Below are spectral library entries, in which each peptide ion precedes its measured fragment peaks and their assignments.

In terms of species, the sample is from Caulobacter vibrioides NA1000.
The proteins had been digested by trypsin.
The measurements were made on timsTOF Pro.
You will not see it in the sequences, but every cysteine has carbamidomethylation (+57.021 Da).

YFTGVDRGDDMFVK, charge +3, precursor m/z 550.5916
231.102 → 6 | 252.133 → 8 | 273.168 → 7 | 283.144 → 22 a2 | 311.138 → 12 b2 | 316.113 → 9
357.166 → 9 | 393.254 → 5 y3 | 413.261 → 10 | 439.025 → 10 | 459.699 → 7 | 460.711 → 11
471.240 → 5 | 471.293 → 8 | 479.211 → 6 | 484.244 → 8 y8²⁺ | 486.155 → 8 | 493.135 → 6
505.328 → 8 | 541.752 → 6 y9²⁺ | 542.184 → 7 | 544.593 → 21 precursor-H2O³⁺ | 569.851 → 6 | 570.351 → 9
585.234 → 5 | 589.767 → 11 | 591.291 → 8 y10²⁺ | 598.273 → 10 | 604.358 → 5 | 619.795 → 20 y11²⁺
620.275 → 7 | 639.323 → 8 y5 | 646.370 → 6 | 659.289 → 6 | 661.356 → 5 | 661.815 → 14 y12-NH3²⁺
670.322 → 78 y12²⁺ | 683.901 → 15 | 690.254 → 7 | 707.270 → 7 | 712.379 → 7 | 715.290 → 6
718.343 → 7 | 745.357 → 16 | 748.430 → 7 | 751.361 → 6 | 798.500 → 11 | 816.337 → 9
817.355 → 13 | 896.311 → 6 | 896.563 → 7 | 897.578 → 5 | 947.385 → 14 | 990.936 → 7
1009.648 → 11 | 1037.462 → 7 | 1095.443 → 15 | 1095.475 → 10 | 1138.685 → 6 | 1165.529 → 14
1238.580 → 42 y11 | 1340.637 → 100 | 1468.691 → 25 y13-H2O | 1486.699 → 61 y13
Reliability: 99%

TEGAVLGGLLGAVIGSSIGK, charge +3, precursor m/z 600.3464
242.150 → 5 internal LGA | 257.161 → 8 | 268.197 → 5 | 271.089 → 7 | 282.164 → 6 | 311.174 → 6
317.215 → 5 y3 | 327.209 → 7 | 331.197 → 5 y7²⁺ | 345.174 → 12 internal IGSS | 357.175 → 5 internal EGAV | 359.156 → 5 b4
367.161 → 8 | 404.253 → 26 y4 | 410.244 → 5 | 414.279 → 5 | 426.237 → 7 | 426.309 → 8
431.239 → 4 | 435.756 → 5 y10-H2O²⁺ | 440.290 → 5 | 455.262 → 10 | 458.224 → 9 b5 | 491.286 → 10 y5
499.202 → 6 | 511.244 → 5 | 530.288 → 11 y6-H2O | 548.305 → 100 y6 | 553.299 → 5 b6-H2O | 554.294 → 5
554.376 → 6 | 563.289 → 6 | 566.303 → 4 | 566.349 → 5 | 568.340 → 6 | 571.308 → 5 b6
579.642 → 4 | 582.360 → 5 | 612.326 → 5 | 623.367 → 6 | 640.328 → 11 | 654.359 → 7
657.349 → 9 | 657.379 → 11 | 661.388 → 79 y7 | 667.330 → 9 b8-H2O | 668.371 → 5 | 669.389 → 6
685.346 → 36 b8 | 738.450 → 7 | 738.472 → 5 | 760.454 → 34 y8 | 770.435 → 6 | 780.423 → 18 b9-H2O
798.439 → 19 b9 | 798.455 → 14 | 831.488 → 9 y9 | 836.472 → 10 | 888.514 → 40 y10 | 890.527 → 10
950.530 → 6 b11-H2O | 968.544 → 14 b11 | 1001.608 → 6 y11 | 1023.583 → 4
Reliability: 99%

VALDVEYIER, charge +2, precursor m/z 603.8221
216.105 → 8 | 243.145 → 10 | 284.194 → 8 b3 | 300.154 → 21 internal ALD | 301.171 → 8 | 328.078 → 18
355.194 → 8 | 372.226 → 7 | 376.669 → 10 | 381.136 → 7 | 399.226 → 22 b4 | 418.221 → 10
421.150 → 7 | 426.239 → 12 | 427.227 → 7 | 464.229 → 7 | 467.308 → 7 | 483.697 → 10
498.269 → 8 | 510.303 → 8 | 520.733 → 10 | 523.328 → 8 | 526.310 → 9 | 538.293 → 7
541.196 → 7 | 547.750 → 11 | 572.802 → 13 | 573.771 → 8 | 574.295 → 7 | 575.266 → 7
580.306 → 21 y4 | 581.316 → 18 | 594.252 → 7 | 595.279 → 11 | 617.335 → 7 | 681.263 → 14
691.319 → 14 | 709.351 → 100 y5 | 710.321 → 10 | 711.299 → 10 | 741.412 → 19 | 752.356 → 10
763.411 → 9 | 788.431 → 8 | 795.342 → 7 | 808.422 → 59 y6 | 840.372 → 7 | 842.053 → 8
847.724 → 7 | 861.729 → 8 | 863.738 → 18 | 864.078 → 9 | 875.085 → 9 | 876.716 → 7
908.395 → 10 | 923.437 → 28 | 923.454 → 20 y7 | 991.571 → 42 | 993.475 → 10 | 995.497 → 21
1036.533 → 48 y8 | 1061.589 → 8 | 1105.532 → 10 | 1107.571 → 29 y9
Reliability: 99%